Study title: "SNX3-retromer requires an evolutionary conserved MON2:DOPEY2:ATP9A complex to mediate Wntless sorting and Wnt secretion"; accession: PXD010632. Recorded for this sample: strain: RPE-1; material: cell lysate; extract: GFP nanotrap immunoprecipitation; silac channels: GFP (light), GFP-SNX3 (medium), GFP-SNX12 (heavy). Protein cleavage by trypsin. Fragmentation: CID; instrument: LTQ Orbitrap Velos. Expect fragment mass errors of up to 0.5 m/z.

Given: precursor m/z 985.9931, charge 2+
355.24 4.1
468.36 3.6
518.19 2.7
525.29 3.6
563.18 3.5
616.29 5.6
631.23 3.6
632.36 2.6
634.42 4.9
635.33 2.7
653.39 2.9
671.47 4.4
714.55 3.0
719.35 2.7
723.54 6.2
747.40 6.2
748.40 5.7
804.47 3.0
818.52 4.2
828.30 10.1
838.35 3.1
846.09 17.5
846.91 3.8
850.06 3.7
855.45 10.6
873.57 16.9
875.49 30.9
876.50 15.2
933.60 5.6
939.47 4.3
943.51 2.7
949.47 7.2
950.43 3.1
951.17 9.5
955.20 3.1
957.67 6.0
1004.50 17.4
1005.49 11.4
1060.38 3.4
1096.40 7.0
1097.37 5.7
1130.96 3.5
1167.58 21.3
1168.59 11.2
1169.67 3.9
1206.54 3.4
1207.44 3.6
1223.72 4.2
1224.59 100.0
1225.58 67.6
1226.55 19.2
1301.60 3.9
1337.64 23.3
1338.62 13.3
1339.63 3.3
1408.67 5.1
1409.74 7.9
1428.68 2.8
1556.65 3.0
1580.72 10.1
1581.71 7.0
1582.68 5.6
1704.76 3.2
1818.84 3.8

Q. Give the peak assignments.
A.
mz,ion
671.47,y5
818.52,y6
875.49,y7
1004.50,y8
1167.58,y9
1224.59,y10
1337.64,y11
1408.67,y12
1580.72,y14
563.18,b5
747.40,b7
804.47,b8
1096.40,b10
1428.68,b13
1556.65,b14
525.29,y4-18
653.39,y5-18
1206.54,y10-18
846.09,y15-18^2
616.29,b6-18
949.47,b9-18
719.35,a7
939.47,a9
876.50,y7+i
1005.49,y8+i
1097.37,b10+i
1168.59,y9+i
1225.58,y10+i
1338.62,y11+i
1581.71,y14+i

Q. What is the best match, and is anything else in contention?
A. YVQGDAIGYEGFQQFLK(+8.01), probability 0.99

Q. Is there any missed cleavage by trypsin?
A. Missed cleavages: none.

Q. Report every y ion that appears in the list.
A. y5, y6, y7, y8, y9, y10, y11, y12 and y14.

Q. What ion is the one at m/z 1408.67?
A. m/z 1408.67 is labelled y12, which refers to the last 12 residues (AIGYEGFQQFLK), charge 1+.

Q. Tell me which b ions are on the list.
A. b5, b7, b8, b10, b13 and b14.